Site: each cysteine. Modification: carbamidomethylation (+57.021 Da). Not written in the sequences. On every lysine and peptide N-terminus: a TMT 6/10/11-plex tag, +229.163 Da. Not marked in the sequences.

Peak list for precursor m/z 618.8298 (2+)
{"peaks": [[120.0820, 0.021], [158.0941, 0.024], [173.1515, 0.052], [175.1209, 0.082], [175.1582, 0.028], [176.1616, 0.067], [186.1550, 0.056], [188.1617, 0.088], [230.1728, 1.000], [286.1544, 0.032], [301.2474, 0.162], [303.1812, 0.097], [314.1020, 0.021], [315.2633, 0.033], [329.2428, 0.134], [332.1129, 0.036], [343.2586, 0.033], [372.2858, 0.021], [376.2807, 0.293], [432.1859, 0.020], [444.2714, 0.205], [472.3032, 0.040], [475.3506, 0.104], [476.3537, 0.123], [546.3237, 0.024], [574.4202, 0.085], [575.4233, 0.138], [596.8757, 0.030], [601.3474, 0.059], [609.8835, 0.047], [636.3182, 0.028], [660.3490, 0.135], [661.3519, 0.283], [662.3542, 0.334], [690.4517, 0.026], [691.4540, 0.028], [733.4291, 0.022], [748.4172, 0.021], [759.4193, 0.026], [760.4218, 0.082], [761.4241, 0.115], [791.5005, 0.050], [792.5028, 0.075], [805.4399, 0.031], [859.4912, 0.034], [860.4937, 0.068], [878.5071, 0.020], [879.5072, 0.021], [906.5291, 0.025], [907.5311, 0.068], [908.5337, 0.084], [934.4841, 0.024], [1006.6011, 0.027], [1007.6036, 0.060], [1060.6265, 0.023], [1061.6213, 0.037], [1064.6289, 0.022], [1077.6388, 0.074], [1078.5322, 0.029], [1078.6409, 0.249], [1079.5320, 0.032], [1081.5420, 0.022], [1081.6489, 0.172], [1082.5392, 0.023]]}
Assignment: IEEFGEQR
Certainty: very likely, 90%
Modifications: only the fixed ones
Monoisotopic mass: 1235.6349 Da
Matched intensity: 28%
Backbone bonds with an ion: 7 of 7
Source protein: Hydantoinase/oxoprolinase (Dhaf_2734, B8FWE8)
Order not fixed by the main ion series: none
Fragment ions:
y1 +R 175.1209
y2 +Q 303.1812
y5 +FGE 636.3182
b1 +I 343.2586
b2 +E 472.3032
b3 +E 601.3474
b4 +F 748.4172
b5 +G 805.4399
b6 +E 934.4841
y1-NH3 158.0941
y2-NH3 286.1544
a1 315.2633
F immonium 120.0820
intact tag 230.1728

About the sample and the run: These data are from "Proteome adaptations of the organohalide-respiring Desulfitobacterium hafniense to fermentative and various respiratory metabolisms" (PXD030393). The sample was prepared from Desulfitobacterium hafniense DCB-2. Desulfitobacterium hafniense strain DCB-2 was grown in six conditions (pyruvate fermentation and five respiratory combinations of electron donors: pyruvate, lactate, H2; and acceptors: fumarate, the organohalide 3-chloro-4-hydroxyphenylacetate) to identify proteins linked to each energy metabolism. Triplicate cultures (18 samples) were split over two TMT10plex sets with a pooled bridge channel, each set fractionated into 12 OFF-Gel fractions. Proteolysis was carried out with trypsin. Precursors were fragmented using HCD; instrument: Orbitrap Fusion Lumos.